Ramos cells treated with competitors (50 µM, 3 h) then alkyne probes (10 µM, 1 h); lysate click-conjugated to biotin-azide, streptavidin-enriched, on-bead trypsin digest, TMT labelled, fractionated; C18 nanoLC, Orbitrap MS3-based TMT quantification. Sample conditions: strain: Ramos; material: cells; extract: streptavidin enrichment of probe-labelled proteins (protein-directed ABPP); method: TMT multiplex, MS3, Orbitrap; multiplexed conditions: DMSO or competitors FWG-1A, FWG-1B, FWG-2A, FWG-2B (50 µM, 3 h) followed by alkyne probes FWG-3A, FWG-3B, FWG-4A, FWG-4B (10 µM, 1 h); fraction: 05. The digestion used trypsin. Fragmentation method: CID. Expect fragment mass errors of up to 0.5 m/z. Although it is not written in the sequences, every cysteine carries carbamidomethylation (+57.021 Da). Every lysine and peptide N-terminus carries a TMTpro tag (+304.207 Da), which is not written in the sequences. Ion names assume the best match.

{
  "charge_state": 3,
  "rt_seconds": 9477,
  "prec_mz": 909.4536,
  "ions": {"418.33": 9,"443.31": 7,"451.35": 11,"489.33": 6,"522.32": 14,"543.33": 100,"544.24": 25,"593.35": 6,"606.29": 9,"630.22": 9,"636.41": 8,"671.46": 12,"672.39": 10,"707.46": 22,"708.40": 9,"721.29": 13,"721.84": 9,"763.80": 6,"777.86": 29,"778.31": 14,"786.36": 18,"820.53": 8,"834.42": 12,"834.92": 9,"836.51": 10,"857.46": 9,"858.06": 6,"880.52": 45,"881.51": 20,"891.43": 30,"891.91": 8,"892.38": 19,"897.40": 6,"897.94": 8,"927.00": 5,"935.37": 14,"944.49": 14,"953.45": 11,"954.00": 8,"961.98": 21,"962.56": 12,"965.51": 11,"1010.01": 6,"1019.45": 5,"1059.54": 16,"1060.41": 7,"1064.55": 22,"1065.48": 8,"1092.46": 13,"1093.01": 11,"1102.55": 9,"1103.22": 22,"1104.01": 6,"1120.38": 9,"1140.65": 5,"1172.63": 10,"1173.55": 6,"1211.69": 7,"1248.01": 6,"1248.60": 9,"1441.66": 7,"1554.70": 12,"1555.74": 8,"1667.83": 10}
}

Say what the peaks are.
- 543.33: y5
- 671.46: y6 +Q
- 786.36: y7 +D
- 857.46: y8 +A
- 944.49: y9 +S
- 1059.54: y10 +D
- 1172.63: y11 +L
- 418.33: b1 +L
- 489.33: b2 +A
- 636.41: b3 +F
- 707.46: b4 +A
- 836.51: b5 +E
- 965.51: b6 +E
- 1064.55: b7 +V
- 1211.69: b8 +M(+15.99)
- 606.29: b8++
- 1441.66: b10 +DD
- 1554.70: b11 +I
- 777.86: b11++
- 1667.83: b12 +L
- 834.42: b12++
- 891.91: b13++ +D
- 935.37: b14++ +S
- 1092.46: b17++ +ADQ
- 1248.60: b20++ +PLT
- 961.98: b15-H2O++
- 1019.45: b16-H2O++
- 544.24: y5 isotope
- 708.40: b4 isotope
- 1060.41: y10 isotope
- 1065.48: b7 isotope
- 1173.55: y11 isotope
- 1555.74: b11 isotope

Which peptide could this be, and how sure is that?
LAFAEEVM(+15.99)DDILDSADQPLTGR
Certainty: 99%

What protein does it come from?
DNA-directed RNA polymerase, mitochondrial (POLRMT, O00411), residues 861 to 882.

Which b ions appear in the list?
b1, b2, b3, b4, b5, b6, b7, b8, b10, b11, b12, b13, b14, b17 and b20.

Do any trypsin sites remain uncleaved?
No missed sites.